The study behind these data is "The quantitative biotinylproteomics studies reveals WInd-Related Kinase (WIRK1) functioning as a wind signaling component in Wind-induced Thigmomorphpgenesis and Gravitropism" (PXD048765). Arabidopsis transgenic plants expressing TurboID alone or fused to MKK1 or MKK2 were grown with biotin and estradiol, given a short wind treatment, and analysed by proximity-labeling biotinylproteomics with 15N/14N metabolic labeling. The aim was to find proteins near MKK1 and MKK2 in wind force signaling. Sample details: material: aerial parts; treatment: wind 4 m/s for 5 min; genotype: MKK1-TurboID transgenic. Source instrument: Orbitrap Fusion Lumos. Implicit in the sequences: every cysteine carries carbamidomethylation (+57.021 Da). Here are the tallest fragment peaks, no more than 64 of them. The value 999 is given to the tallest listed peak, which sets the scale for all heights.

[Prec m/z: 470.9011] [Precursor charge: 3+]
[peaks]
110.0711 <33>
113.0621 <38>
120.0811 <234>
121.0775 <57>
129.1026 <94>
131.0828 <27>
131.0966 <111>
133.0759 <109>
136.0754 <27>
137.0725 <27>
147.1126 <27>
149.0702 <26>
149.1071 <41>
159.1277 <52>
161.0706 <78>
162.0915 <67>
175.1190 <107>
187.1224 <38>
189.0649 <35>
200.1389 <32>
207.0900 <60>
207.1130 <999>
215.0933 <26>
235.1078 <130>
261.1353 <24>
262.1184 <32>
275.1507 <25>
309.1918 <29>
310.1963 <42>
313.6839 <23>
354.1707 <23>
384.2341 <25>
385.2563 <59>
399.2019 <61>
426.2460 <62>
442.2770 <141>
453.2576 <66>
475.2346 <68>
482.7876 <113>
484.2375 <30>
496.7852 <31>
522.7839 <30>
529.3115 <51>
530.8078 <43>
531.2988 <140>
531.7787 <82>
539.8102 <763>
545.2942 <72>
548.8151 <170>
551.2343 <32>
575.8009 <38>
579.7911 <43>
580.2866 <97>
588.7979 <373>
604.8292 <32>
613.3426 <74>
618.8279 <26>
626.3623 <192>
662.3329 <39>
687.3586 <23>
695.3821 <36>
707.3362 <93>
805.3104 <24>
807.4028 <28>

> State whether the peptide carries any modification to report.
Reportable modification: yes; phosphorylation on S6.

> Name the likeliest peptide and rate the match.
SFNLRS(+79.97)PSGPIR
Probability correct: 99%
Next best: none close

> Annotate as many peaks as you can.
a2 (207.1130), y10-H3PO4^2 (539.8102), y10^2 (588.7979), immonium F (120.0811), y6 (626.3623), y4 (442.2770), internal-FNLR (531.2988), b2 (235.1078), y9-H3PO4^2 (482.7876), y1 (175.1190), y10-NH3^2 (580.2866), y9^2 (531.7787), y11-H3PO4^2 (613.3426), y8^2 (475.2346), y8-H3PO4^2 (426.2460), y3 (385.2563), y5 (529.3115), y10-H2O^2 (579.7911), y11^2 (662.3329), y7-H3PO4 (695.3821), internal-NLRS(+79.97) (551.2343), internal-FN (262.1184), internal-NLR (384.2341), y6^2 (313.6839), b6-H3PO4 (687.3586)

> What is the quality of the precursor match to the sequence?
Using the theoretical m/z of 470.9012, one obtains an error of -0.1 ppm.

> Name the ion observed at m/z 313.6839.
m/z 313.6839, ion y6^2, the last 6 residues (PSGPIR), charge 2+.

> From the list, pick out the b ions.
b2.

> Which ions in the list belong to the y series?
y1, y3, y4, y5, y6, y8, y9, y10 and y11.